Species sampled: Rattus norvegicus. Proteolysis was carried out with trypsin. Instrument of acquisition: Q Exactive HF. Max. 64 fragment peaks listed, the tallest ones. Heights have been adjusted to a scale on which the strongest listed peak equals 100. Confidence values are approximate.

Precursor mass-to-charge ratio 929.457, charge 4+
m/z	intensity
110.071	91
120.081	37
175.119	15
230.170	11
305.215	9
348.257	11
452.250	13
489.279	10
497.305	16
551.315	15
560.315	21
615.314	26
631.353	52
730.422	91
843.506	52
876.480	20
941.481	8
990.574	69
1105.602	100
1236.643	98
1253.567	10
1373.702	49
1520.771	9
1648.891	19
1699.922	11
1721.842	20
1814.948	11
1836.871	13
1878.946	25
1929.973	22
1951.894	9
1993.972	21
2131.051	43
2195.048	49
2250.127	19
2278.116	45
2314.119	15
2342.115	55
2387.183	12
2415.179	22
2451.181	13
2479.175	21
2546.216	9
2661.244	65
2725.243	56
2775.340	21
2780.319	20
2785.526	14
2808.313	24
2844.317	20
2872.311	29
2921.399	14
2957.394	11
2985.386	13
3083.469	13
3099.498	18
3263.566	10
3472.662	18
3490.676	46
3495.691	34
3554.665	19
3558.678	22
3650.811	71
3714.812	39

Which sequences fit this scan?
(tmtpro)-M(ox)YPIDFEK(tmtpro)DDDSNFHMDFIVAASNLR (0.99)

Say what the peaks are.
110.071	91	imm. H
120.081	37	imm. F
175.119	15	y1
230.170	11	?
305.215	9	tag ion
348.257	11	?
452.250	13	b1
489.279	10	y4
497.305	16	?
551.315	15	b2-CH4SO
560.315	21	y5
615.314	26	b2
631.353	52	y6
730.422	91	y7
843.506	52	y8
876.480	20	b5-CH4SO
941.481	8	?
990.574	69	y9
1105.602	100	y10
1236.643	98	y11
1253.567	10	?
1373.702	49	y12
1520.771	9	y13
1648.891	19	b8
1699.922	11	b9-CH4SO
1721.842	20	y15
1814.948	11	b10-CH4SO
1836.871	13	y16
1878.946	25	b10
1929.973	22	b11-CH4SO
1951.894	9	y17
1993.972	21	b11
2131.051	43	b13-CH4SO
2195.048	49	b13
2250.127	19	?
2278.116	45	b14-CH4SO
2314.119	15	a14
2342.115	55	b14
2387.183	12	?
2415.179	22	b15-CH4SO
2451.181	13	a15
2479.175	21	b15
2546.216	9	b16-CH4SO
2661.244	65	b17-CH4SO
2725.243	56	b17
2775.340	21	y21
2780.319	20	?
2785.526	14	?
2808.313	24	b18-CH4SO
2844.317	20	a18
2872.311	29	b18
2921.399	14	b19-CH4SO
2957.394	11	a19
2985.386	13	b19
3083.469	13	y24-NH3
3099.498	18	?
3263.566	10	y25
3472.662	18	?
3490.676	46	?
3495.691	34	?
3554.665	19	?
3558.678	22	?
3650.811	71	?
3714.812	39	prec